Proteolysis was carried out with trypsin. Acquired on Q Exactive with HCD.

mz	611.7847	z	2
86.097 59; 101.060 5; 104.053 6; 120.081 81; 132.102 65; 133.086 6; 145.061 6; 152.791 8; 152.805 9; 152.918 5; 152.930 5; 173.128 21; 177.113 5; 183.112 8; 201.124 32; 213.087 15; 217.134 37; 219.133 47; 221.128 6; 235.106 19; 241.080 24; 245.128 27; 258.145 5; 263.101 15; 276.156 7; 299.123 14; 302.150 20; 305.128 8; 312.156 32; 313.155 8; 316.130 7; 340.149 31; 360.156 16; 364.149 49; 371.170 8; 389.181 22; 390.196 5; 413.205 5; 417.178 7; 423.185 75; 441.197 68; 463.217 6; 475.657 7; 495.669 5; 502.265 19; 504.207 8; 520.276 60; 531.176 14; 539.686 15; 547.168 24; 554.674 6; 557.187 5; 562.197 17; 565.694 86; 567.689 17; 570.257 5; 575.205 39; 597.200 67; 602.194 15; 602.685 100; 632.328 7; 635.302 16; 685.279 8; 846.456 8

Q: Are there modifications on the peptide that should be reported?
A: Yes, list cyclisation to pyroglutamate on the N-terminus.

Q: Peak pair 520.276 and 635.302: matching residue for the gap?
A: The distance between the peaks is 115.026, which fits the residue mass of aspartate (D), 115.027.

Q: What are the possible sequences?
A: (-17.03)-QEVTFDPFGSL (0.99)

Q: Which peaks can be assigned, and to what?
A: 86.097: Imm-L/I, 120.081: Imm-F, 132.102: y1, 145.061: int. GS, 201.124: y2-H2O, 213.087: a2, 217.134: int. PF-CO, 219.133: y2, 235.106: int. FD-CO, 241.080: b2, 245.128: int. PF, 258.145: y3-H2O, 263.101: int. FD, 276.156: y3, 302.150: int. PFG, 312.156: a3, 340.149: b3, 360.156: int. FDP, 364.149: int. TFD, 389.181: int. PFGS, 413.205: a4, 417.178: int. DPFG, 423.185: b4-H2O, 441.197: b4, 463.217: int. VTFD, 502.265: y5-H2O, 520.276: y5, 570.257: b5-H2O, 635.302: y6, 685.279: b6-H2O